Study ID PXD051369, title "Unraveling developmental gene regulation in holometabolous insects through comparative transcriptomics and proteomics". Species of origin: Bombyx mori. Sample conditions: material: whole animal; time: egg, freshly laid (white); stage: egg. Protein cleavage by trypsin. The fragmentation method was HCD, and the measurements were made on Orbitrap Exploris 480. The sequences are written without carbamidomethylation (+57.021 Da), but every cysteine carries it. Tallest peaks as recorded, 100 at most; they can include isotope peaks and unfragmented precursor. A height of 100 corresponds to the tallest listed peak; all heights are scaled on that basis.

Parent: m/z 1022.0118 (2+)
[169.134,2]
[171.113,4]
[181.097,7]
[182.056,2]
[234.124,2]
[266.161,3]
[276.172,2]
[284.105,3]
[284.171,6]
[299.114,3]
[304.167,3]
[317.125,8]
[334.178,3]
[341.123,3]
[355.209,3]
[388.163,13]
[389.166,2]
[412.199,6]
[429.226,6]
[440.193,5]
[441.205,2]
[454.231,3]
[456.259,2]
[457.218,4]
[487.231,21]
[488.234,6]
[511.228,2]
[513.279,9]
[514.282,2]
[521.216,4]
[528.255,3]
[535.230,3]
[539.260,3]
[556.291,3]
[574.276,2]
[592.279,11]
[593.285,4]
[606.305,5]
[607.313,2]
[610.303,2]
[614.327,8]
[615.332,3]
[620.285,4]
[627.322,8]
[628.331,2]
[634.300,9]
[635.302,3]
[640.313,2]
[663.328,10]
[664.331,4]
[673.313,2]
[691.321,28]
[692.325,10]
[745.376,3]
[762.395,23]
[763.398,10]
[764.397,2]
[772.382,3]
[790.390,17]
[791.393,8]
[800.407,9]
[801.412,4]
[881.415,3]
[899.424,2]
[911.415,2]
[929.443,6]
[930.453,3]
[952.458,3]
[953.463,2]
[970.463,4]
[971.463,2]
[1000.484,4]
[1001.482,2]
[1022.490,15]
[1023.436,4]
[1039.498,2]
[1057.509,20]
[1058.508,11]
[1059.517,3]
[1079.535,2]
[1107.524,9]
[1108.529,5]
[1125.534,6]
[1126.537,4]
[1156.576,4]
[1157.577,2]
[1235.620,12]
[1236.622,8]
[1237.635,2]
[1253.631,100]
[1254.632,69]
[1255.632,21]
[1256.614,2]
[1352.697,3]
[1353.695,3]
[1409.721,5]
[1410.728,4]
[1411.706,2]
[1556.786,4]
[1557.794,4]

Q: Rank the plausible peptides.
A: VAYH[Oxidation]FGVPVGAEWTGTAHK [highly likely, 90%]

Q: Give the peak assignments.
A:
* 171.113 = b2+
* 266.161 = y2-H2O+
* 284.171 = y2+
* 304.167 = int(FGV)
* 317.125 = int(YH[Oxidation])
* 334.178 = b3+
* 355.209 = y3+
* 388.163 = int(AYH[Oxidation])
* 389.166 = int(AYH[Oxidation]) iso1
* 454.231 = int(PVGAE)
* 456.259 = y4+
* 457.218 = int(H[Oxidation]FGV)
* 487.231 = b4+
* 488.234 = b4+ iso1
* 513.279 = y5+
* 514.282 = y5+ iso1
* 521.216 = int(YH[Oxidation]FG)
* 535.230 = int(AYH[Oxidation]F)
* 606.305 = a5+
* 607.313 = a5+ iso1
* 614.327 = y6+
* 615.332 = y6+ iso1
* 627.322 = y12++
* 634.300 = b5+
* 635.302 = b5+ iso1
* 640.313 = int(PVGAEW)
* 663.328 = a6+
* 664.331 = a6+ iso1
* 673.313 = b6-H2O+
* 691.321 = b6+
* 692.325 = b6+ iso1
* 762.395 = a7+
* 763.398 = a7+ iso1
* 764.397 = a7+ iso2
* 772.382 = b7-H2O+
* 790.390 = b7+
* 791.393 = b7+ iso1
* 800.407 = y7+
* 801.412 = y7+ iso1
* 929.443 = y8+
* 930.453 = y8+ iso1
* 1000.484 = y9+
* 1001.482 = y9+ iso1
* 1039.498 = y10-H2O+
* 1057.509 = y10+
* 1058.508 = y10+ iso1
* 1059.517 = y10+ iso2
* 1156.576 = y11+
* 1157.577 = y11+ iso1
* 1235.620 = y12-H2O+
* 1236.622 = y12-H2O+ iso1
* 1237.635 = y12-H2O+ iso2
* 1253.631 = y12+
* 1254.632 = y12+ iso1
* 1255.632 = y12+ iso2
* 1352.697 = y13+
* 1353.695 = y13+ iso1
* 1409.721 = y14+
* 1410.728 = y14+ iso1
* 1556.786 = y15+
* 1557.794 = y15+ iso1